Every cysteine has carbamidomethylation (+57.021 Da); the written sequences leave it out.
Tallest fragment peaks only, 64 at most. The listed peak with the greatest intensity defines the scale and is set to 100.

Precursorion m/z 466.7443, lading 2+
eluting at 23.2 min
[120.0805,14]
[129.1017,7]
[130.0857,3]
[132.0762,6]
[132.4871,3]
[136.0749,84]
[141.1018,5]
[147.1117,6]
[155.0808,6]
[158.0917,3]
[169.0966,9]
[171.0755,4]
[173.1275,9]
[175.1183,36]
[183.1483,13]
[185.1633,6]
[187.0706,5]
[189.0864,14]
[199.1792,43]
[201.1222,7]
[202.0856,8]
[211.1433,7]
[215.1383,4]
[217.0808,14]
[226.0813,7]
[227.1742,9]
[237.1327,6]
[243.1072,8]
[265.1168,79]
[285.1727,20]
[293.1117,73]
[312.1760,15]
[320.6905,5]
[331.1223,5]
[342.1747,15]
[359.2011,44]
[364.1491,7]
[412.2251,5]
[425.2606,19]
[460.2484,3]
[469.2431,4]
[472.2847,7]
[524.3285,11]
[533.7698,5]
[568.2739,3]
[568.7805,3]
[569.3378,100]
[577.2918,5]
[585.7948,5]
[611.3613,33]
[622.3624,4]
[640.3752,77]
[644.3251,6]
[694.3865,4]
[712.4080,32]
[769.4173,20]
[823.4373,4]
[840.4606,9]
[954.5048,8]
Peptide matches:
1. YEAPIPSR (confidence 99%)
PTMs: none
Elemental formula: C42H65N11O13
Explained intensity: 64%
Bond coverage: 6 of 7
Protein: Probable 26S proteasome regulatory subunit 4 (rpt-2, O16368)
Protein positions: 28-35
Taxon: Caenorhabditis elegans
Peak identities: 569.3378 is y(5); 136.0749 is immonium Y; 265.1168 is a(2); 640.3752 is y(6); 293.1117 is b(2); 359.2011 is y(3); 175.1183 is y(1); 769.4173 is y(7); 285.1727 is y(5)++; 312.1760 is y(6)-NH3++; 342.1747 is y(3)-NH3; 183.1483 is int(PI-CO); 169.0966 is int(AP); 211.1433 is int(PI); 472.2847 is y(4); 364.1491 is b(3); 320.6905 is y(6)++; 141.1018 is int(AP-CO); 622.3624 is y(6)-H2O; 158.0917 is y(1)-NH3

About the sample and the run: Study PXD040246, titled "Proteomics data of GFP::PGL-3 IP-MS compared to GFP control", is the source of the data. The sample under study is from Caenorhabditis elegans. Conditions of this sample: material: embryos; treatment: heat stress (26 °C); extract: GFP-Trap immunoprecipitation. Enzyme: trypsin. Precursors were fragmented using HCD; instrument: Orbitrap Exploris 480.